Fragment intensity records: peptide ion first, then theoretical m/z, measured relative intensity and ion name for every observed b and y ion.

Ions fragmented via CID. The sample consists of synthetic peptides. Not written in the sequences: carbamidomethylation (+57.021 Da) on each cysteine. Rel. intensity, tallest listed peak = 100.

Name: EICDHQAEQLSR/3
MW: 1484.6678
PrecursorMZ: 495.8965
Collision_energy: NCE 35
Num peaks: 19
175.1190 6 y1
243.1339 13 b2
252.1505 12 y4(2+)
262.1510 41 y2
316.6718 12 y5(2+)
352.1903 6 y6(2+)
375.2350 65 y3
403.1646 3 b3
416.2196 4 y7(2+)
427.6767 1 b7(2+)
484.7491 87 y8(2+)
503.2936 100 y4
542.2625 51 y9(2+)
556.2273 3 b9(2+)
622.2778 64 y10(2+)
632.3362 30 y5
655.2504 3 b5
678.8199 1 y11(2+)
703.3734 4 y6

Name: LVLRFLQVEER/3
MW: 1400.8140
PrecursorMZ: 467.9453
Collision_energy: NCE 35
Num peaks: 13
213.1598 7 b2
304.1616 1 y2
371.7523 3 b6(2+)
433.2041 4 y3
435.7816 8 b7(2+)
485.3158 2 b8(2+)
532.2725 7 y4
538.7960 3 y8(2+)
595.3380 100 y9(2+)
644.8723 6 y10(2+)
660.3311 3 y5
742.4974 1 b6
870.5560 1 b7

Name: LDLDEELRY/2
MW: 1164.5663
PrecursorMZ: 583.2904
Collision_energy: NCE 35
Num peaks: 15
182.0812 18 y1
229.1183 42 b2
338.1823 58 y2
342.2024 17 b3
451.2664 59 y3
457.2293 29 b4
469.2349 32 y7(2+)
492.7535 100 b8(2+)
709.3515 60 y5
715.3145 20 b6
824.3785 85 y6
828.3986 24 b7
937.4625 92 y7
984.4996 55 b8
1052.4895 15 y8